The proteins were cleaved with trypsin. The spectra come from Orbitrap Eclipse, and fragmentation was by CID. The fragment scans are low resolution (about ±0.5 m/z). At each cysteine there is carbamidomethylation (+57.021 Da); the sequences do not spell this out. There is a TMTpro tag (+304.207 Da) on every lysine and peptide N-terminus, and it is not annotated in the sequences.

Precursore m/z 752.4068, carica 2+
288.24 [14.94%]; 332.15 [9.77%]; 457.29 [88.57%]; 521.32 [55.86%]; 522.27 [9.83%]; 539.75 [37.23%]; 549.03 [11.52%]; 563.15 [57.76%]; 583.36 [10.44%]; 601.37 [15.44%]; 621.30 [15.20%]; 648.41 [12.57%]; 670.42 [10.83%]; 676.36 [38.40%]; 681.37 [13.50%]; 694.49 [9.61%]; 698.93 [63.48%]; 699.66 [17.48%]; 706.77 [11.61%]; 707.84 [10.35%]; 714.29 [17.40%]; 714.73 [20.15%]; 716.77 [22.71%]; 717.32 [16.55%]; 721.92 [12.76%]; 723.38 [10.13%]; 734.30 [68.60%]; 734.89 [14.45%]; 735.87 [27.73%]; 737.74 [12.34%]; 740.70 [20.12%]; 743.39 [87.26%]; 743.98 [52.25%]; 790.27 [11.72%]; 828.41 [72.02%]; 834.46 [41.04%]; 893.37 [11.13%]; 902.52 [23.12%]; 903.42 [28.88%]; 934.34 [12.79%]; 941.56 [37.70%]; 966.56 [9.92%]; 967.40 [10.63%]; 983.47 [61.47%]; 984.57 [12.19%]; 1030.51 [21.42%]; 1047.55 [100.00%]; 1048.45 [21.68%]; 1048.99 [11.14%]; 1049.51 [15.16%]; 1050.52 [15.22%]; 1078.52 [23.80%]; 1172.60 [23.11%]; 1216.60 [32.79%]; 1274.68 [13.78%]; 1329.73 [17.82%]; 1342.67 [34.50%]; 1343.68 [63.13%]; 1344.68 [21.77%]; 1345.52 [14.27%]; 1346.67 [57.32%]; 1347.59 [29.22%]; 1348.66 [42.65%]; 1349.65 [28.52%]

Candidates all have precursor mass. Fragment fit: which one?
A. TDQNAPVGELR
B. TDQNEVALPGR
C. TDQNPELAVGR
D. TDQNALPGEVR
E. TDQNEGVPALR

Answer: A

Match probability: 98%
Peak labels: 288.24 -> y2 | 521.32 -> b2 | 522.27 -> b2 iso1 | 621.30 -> a3 | 670.42 -> y6 | 723.38 -> y7-H2O | 743.39 -> precursor-H2O^2 | 834.46 -> b5 | 966.56 -> y9-NH3 | 983.47 -> y9 | 984.57 -> y9 iso1 | 1030.51 -> b7 | 1216.60 -> b9 | 1329.73 -> b10